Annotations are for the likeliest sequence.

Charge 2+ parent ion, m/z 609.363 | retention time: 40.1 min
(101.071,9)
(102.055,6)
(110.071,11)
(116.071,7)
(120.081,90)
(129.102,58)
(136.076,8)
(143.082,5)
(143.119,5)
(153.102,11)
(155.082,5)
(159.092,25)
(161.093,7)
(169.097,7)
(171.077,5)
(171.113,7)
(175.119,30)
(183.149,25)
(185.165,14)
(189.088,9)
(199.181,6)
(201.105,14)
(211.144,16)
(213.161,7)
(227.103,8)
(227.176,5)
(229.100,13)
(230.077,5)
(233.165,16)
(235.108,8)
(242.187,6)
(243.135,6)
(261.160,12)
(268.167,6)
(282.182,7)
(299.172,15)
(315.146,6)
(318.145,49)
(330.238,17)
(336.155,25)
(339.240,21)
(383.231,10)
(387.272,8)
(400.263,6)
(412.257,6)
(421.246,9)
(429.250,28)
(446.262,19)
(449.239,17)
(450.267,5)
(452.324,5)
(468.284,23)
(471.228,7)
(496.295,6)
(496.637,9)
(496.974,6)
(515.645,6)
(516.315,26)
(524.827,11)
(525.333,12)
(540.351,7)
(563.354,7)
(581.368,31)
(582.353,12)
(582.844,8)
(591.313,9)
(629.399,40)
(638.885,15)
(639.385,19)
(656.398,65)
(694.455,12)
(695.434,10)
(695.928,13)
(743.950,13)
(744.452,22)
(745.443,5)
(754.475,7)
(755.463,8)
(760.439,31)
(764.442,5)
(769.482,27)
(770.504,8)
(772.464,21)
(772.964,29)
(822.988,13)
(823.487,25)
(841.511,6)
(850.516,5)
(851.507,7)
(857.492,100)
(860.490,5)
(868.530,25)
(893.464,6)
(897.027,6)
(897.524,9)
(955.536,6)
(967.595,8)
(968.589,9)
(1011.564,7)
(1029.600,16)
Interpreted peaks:
ion	m/z
imm(E)	102.055
imm(F)	120.081
a2	161.093
b2-18	171.077
y2-18	171.113
b2	189.088
b3-18	318.145
b3	336.155
int. PLK	339.240
a4	421.246
y4	446.262
b4	449.239
int. LPLK	452.324
int. PLKE	468.284
int. PLKEL	581.368
y6	656.398
y7	769.482
b7	772.464
b9	1029.600
Peptide candidates:
* STFILPLKELG | 0.99
Modified residues: none
Elemental formula: C58H96N12O16
Matched intensity: 30%
Bonds covered: 6 of 10
From protein: Beta-hexosaminidase Amuc_2136 (Amuc_2136, B2UPR7)
Protein positions: 731-741
Species: Akkermansia muciniphila
Observed mass: 1216.711 Da
Order not fixed by the main ion series: S1-T2, P6-L7, K8-E9, L10-G11

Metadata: The specimen is from Akkermansia muciniphila ATCC BAA-835. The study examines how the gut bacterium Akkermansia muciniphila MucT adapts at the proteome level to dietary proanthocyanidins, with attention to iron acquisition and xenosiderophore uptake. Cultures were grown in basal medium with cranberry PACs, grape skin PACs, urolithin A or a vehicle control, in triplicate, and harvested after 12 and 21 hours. Conditions of this sample: strain: MucT (ATCC BAA-835); material: cells; medium: basal medium; treatment: vehicle control; time: 21 h. The protease here was trypsin. Mass spectrometer Orbitrap Exploris 480, fragmentation HCD.